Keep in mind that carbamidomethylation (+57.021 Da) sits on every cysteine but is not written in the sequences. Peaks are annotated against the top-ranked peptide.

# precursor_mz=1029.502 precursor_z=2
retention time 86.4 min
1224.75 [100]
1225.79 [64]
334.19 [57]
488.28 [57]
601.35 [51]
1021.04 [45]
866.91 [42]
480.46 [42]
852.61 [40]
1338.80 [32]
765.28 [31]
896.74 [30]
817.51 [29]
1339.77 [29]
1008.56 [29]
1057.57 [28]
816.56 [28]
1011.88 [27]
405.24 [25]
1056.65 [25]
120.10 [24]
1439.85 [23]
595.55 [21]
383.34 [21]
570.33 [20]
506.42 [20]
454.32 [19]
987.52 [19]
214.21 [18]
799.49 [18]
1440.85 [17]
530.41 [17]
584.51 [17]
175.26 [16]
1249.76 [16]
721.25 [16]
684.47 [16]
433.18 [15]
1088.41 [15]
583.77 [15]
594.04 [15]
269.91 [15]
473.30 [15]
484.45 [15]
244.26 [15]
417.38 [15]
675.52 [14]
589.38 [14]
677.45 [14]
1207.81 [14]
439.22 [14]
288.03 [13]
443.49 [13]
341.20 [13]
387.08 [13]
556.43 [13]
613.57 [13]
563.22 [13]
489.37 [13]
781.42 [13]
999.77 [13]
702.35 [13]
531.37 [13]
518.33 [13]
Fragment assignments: 175.26 -> y1 | 480.46 -> y4 | 595.55 -> y5 | 765.28 -> y7 | 852.61 -> y8 | 999.77 -> y9 | 1056.65 -> y10 | 1224.75 -> y12 | 1338.80 -> y13 | 1439.85 -> y14 | 334.19 -> b3 | 405.24 -> b4 | 506.42 -> b5 | 1207.81 -> y12-NH3 | 488.28 -> b5-H2O | 601.35 -> b6-H2O | 702.35 -> b7-H2O | 816.56 -> b8-H2O | 817.51 -> b8-NH3 | 489.37 -> b5-H2O isotope | 1225.79 -> y12 isotope | 1339.77 -> y13 isotope | 1440.85 -> y14 isotope
Candidates, best first:
* FADATLTNPAGFSGLDGTFR | 99%
Mods: none
Calculated monoisotopic mass: 2056.9854 Da
Organism: Methylorubrum extorquens
Observed mass: 2056.989 Da
Order not shown by the fragments: F1-D3, P9-A10, G14-L15, G17-F19

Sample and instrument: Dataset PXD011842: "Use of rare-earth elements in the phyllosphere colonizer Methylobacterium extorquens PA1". In terms of species, the sample is from Methylorubrum extorquens PA1. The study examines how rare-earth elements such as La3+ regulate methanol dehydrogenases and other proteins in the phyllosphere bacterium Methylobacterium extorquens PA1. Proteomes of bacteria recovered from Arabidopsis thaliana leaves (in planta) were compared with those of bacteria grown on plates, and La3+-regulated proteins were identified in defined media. The sample: strain: PA1; material: bacterial cells. Cleaved with trypsin. Instrument and fragmentation method: Orbitrap Fusion, HCD. Fragment m/z values are accurate only to about 0.5.